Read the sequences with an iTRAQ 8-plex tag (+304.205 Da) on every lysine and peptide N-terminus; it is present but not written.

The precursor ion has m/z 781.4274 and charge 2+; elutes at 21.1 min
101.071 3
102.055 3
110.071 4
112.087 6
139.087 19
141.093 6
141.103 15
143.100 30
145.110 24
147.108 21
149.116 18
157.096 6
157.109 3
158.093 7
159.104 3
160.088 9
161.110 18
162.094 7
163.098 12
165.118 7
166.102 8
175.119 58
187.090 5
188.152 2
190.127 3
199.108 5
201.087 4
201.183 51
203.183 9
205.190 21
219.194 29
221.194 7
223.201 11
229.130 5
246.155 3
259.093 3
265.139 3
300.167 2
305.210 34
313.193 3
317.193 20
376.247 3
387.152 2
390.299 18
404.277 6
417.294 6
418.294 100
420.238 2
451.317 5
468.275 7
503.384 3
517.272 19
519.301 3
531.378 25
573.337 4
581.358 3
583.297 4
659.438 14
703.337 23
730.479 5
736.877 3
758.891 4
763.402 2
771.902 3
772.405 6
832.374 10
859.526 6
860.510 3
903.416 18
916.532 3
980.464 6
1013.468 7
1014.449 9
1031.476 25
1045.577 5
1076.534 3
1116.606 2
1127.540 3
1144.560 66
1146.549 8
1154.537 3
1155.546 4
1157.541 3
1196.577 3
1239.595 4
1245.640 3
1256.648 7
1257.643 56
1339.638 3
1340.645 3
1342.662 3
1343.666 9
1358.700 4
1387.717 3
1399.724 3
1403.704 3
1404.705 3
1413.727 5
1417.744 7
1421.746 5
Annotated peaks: 101.07 = Imm-Q | 102.06 = Imm-E | 112.09 = Imm-R-NH3 | 157.11 = y1-H2O | 158.09 = y1-NH3 | 175.12 = y1 | 201.09 = internal AE | 229.13 = y2-NH3 | 246.16 = y2 | 300.17 = y3-NH3 | 305.21 = intact tag | 317.19 = y3 | 387.15 = internal AEGE | 390.30 = a1 | 418.29 = b1 | 503.38 = a2 | 517.27 = y5 | 531.38 = b2 | 659.44 = b3 | 703.34 = y7 | 730.48 = b4 | 832.37 = y8 | 859.53 = b5 | 903.42 = y9 | 916.53 = b6 | 1013.47 = y10-H2O | 1014.45 = y10-NH3 | 1031.48 = y10 | 1045.58 = b7 | 1116.61 = b8 | 1127.54 = y11-NH3 | 1144.56 = y11 | 1245.64 = b9 | 1387.72 = b11
Suggested sequence: IIQAEGEAEAAR
Probability: 0.99
Other candidates: none
PTMs: only the fixed ones
Calculated mass: 1560.8414 Da
Error: -0.8 ppm
Matched intensity: 48%
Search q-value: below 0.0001
Species: Acanthochromis polyacanthus
Residues the ladder does not order: none

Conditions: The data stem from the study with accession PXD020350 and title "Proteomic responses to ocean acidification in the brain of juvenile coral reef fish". In terms of species, the sample is from Acanthochromis polyacanthus. Experimental condition: material: whole brain; time: juvenile, 5 weeks old; extract: protein, tryptic peptides, SCX fractionated; mixed channels: control and elevated CO2 (short-term, long-term, inter-generational) for sensitive and tolerant parental phenotypes. Protease used: trypsin. Note that the instrument was Q Exactive HF.